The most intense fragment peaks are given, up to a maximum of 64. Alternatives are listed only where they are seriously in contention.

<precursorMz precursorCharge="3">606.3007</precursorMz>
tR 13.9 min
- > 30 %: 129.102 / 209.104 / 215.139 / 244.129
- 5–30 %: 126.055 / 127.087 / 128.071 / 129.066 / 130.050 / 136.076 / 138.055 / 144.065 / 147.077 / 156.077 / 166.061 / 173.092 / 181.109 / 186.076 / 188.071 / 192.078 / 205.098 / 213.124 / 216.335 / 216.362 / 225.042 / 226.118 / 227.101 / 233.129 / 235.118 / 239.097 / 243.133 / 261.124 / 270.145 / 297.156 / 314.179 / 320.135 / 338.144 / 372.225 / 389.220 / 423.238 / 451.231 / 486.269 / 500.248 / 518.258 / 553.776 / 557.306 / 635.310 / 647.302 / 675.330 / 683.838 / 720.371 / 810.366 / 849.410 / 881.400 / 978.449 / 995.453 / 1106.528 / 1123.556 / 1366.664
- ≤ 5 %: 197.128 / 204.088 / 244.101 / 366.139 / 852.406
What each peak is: 147.077 -> y(1) +Q, 244.129 -> y(2) +P, 372.225 -> y(3) +K, 486.269 -> y(4) +N, 557.306 -> y(5) +A, 720.371 -> y(6) +Y, 849.410 -> y(7) +E, 978.449 -> y(8) +E, 553.776 -> y(9)^2 +K, 635.310 -> y(10)^2 +Y, 1366.664 -> y(11) +P, 683.838 -> y(11)^2, 852.406 -> y(14)^2 +EAH, 243.133 -> b(2) +IE, 451.231 -> b(4) +AH, 226.118 -> b(4)^2, 129.066 -> y(1)-H2O, 130.050 -> y(1)-NH3, 227.101 -> y(2)-NH3, 675.330 -> y(11)-NH3^2, 215.139 -> a(2), 423.238 -> a(4), 181.109 -> int(AH-CO), 209.104 -> int(AH), 233.129 -> int(PY-CO), 235.118 -> int(HP), 261.124 -> int(PY), 320.135 -> int(EAH-H2O), 338.144 -> int(EAH), 389.220 -> int(PYK), 518.258 -> int(PYKE), 647.302 -> int(PYKEE), 810.366 -> int(PYKEEY), 136.076 -> immonium Y
Rank 1: IEAHPYKEEYANKPQ (99%)
Modified residues: none
Calculated monoisotopic mass: 1815.8792 Da
Precursor error: +0.6 ppm
Share of listed intensity explained: 65%
Bond coverage: 13 of 14
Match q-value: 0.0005
Neutral mass: 1815.880 Da
Order taken from the database: A3-H4

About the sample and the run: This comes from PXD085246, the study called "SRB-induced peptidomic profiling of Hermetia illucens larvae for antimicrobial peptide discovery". The material is from Hermetia illucens. Conditions of this sample: material: whole larvae; time: fifth-instar larvae, 24 h after challenge; treatment: untreated control; extract: 8 M urea lysate, ultrafiltration filtrate (peptides). Peptides analyzed as is, no protease digest. Fragmentation: HCD; instrument: Q Exactive HF-X.